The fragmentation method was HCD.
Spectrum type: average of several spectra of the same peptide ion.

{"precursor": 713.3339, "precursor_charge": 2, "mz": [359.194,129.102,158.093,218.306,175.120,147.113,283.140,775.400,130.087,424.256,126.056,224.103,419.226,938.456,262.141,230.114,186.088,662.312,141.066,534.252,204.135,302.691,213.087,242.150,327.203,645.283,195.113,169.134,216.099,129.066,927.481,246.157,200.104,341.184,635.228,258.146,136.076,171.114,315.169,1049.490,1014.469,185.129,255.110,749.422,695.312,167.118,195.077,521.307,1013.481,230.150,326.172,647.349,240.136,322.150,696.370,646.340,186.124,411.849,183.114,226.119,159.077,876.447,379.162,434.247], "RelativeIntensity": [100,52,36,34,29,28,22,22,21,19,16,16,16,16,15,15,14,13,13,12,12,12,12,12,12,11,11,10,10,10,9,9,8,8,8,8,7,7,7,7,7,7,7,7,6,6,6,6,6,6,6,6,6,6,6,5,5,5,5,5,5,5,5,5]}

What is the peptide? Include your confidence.
1. AGSGSQYIQDSQGK: 0.99

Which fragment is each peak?
y1 = 147.113; y2 = 204.135; y4 = 419.226; y5 = 534.252; y6 = 662.312; y7 = 775.400; y8 = 938.456; b2 = 129.066; b3 = 216.099; y1-H2O = 129.102; y1-NH3 = 130.087; y2-H2O = 186.124; y3-NH3 = 315.169; y6-NH3 = 645.283; y9-NH3 = 1049.490; b4-H2O = 255.110; int(SQY) = 379.162; Y immonium = 136.076

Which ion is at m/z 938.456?
m/z 938.456 is identified as y8, representing the last 8 residues (YIQDSQGK), charge 1+.

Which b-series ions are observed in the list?
b2 and b3.